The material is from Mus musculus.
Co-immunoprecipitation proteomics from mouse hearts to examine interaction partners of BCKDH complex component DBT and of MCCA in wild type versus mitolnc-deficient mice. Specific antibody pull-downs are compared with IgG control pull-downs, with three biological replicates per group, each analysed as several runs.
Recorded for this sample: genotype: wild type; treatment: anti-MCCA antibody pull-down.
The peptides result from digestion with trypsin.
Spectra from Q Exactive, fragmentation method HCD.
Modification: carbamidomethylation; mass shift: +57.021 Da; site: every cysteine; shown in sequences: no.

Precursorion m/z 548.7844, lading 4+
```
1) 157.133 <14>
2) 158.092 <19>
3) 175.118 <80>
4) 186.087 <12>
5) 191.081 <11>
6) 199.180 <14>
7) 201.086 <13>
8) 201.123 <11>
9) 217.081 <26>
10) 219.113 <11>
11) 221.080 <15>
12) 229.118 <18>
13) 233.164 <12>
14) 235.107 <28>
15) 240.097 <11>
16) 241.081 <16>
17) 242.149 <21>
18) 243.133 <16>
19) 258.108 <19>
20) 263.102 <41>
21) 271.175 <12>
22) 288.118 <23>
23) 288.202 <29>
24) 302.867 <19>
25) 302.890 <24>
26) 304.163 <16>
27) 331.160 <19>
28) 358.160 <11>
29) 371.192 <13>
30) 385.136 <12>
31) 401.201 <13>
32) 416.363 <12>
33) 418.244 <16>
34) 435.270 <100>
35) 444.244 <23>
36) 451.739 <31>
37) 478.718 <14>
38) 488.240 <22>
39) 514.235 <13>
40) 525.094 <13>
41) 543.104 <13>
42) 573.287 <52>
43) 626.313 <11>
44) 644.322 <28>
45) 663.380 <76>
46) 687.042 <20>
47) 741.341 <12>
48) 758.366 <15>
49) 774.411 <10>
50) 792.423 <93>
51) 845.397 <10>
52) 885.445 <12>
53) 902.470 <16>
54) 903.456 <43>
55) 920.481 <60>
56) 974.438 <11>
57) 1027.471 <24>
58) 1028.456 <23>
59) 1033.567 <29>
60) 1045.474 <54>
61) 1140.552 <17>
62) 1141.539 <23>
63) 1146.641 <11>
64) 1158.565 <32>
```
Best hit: KSDLEANSEALIQEIDFLR via the M+1 peak [99%]
Molecular formula: C95H155N25O34
Calculated monoisotopic mass: 2190.1168 Da
Share of listed intensity explained: 83%
Cleavages seen: 15 of 18
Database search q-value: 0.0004
Identified fragments:
| m/z | ion |
|---|---|
| 158.09 | y1-NH3 |
| 175.12 | y1 |
| 186.09 | internal AN |
| 201.09 | internal EA |
| 201.12 | internal DL-CO |
| 217.08 | internal SE |
| 229.12 | internal DL |
| 235.11 | internal DF-CO |
| 240.10 | internal QE-H2O |
| 242.15 | internal IQ |
| 243.13 | internal LE |
| 258.11 | internal QE |
| 263.10 | internal DF |
| 271.18 | y2-NH3 |
| 288.12 | internal SEA |
| 288.20 | y2 |
| 331.16 | b3 |
| 358.16 | internal DLE |
| 371.19 | internal IQE |
| 401.20 | internal SEAL |
| 418.24 | y3-NH3 |
| 435.27 | y3 |
| 444.24 | b4 |
| 451.74 | y7-H2O 2+ |
| 478.72 | b9-H2O 2+ |
| 514.24 | b10-H2O 2+ |
| 573.29 | b5 |
| 626.31 | b6-H2O |
| 644.32 | b6 |
| 663.38 | y5 |
| 741.34 | b7-NH3 |
| 758.37 | b7 |
| 774.41 | y13 2+ |
| 792.42 | y6 |
| 845.40 | b8 |
| 902.47 | y7-H2O |
| 903.46 | y7-NH3 |
| 920.48 | y7 |
| 974.44 | b9 |
| 1027.47 | b10-H2O |
| 1028.46 | b10-NH3 |
| 1033.57 | y8 |
| 1045.47 | b10 |
| 1140.55 | b11-H2O |
| 1141.54 | b11-NH3 |
| 1146.64 | y9 |
| 1158.57 | b11 |